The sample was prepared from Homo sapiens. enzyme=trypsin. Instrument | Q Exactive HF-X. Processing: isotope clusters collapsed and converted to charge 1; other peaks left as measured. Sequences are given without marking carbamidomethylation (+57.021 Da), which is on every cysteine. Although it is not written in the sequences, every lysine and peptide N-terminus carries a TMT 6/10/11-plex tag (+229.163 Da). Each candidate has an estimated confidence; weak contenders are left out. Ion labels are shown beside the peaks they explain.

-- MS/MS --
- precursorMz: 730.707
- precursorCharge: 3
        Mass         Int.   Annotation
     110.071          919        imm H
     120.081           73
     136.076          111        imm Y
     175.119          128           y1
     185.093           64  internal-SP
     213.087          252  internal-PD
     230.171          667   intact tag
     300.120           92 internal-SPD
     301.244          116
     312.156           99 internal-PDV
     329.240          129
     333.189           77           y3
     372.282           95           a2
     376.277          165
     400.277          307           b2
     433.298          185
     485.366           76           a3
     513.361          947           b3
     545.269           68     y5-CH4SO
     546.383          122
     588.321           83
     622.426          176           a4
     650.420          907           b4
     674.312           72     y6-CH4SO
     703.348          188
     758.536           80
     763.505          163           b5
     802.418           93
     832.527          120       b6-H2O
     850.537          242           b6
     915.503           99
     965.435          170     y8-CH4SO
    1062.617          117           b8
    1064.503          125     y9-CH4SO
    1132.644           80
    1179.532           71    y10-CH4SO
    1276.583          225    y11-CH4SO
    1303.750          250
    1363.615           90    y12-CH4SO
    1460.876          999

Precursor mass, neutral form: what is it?
Computed: 2189.099 Da. Method: (m/z − 1.00728) × 3.

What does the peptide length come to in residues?
Residues: 17.

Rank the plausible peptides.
{"GILHLSPDVYQEM[+15.9949]EASR": 0.98}

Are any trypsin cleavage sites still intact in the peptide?
None.

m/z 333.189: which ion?
That peak, m/z 333.189, is y3: the last 3 residues (ASR), charge 1+.